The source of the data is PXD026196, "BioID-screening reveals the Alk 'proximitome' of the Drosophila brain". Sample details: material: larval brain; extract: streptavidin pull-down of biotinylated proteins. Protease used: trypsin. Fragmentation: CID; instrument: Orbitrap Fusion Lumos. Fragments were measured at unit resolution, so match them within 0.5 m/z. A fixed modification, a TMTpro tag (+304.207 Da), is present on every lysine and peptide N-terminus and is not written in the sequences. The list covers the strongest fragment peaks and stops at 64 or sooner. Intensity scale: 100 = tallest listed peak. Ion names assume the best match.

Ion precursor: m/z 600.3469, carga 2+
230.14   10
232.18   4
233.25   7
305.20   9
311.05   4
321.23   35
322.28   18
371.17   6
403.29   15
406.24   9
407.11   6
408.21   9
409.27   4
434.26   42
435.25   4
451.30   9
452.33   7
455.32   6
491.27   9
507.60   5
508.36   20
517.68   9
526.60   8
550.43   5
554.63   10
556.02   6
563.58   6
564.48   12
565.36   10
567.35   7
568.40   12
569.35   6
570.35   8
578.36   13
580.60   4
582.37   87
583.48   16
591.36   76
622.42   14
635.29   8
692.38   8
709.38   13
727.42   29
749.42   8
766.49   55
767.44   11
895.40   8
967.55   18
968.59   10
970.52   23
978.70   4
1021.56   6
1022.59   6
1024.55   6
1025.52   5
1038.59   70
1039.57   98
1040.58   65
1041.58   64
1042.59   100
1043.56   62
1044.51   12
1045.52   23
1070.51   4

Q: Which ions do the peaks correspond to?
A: y1 +K = 451.30, y2 +G = 508.36, y3 +G = 565.36, y4 +G = 622.42, y5 +S = 709.38, y6 +G = 766.49, b1 +E = 434.26, b2 +G = 491.27, b3 +S = 578.36, b4 +G = 635.29, b5 +G = 692.38, b6 +G = 749.42, a1 = 406.24, a3 = 550.43, prec-H2O^2 = 591.36, b1 M+1 = 435.25, y6 M+1 = 767.44

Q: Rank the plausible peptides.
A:
  EGSGGGK (confidence 99%)

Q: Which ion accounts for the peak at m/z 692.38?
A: It is b5 at m/z 692.38: the first 5 residues (EGSGG), charge 1+.

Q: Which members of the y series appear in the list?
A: y1, y2, y3, y4, y5 and y6.

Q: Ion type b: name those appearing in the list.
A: b1, b2, b3, b4, b5 and b6.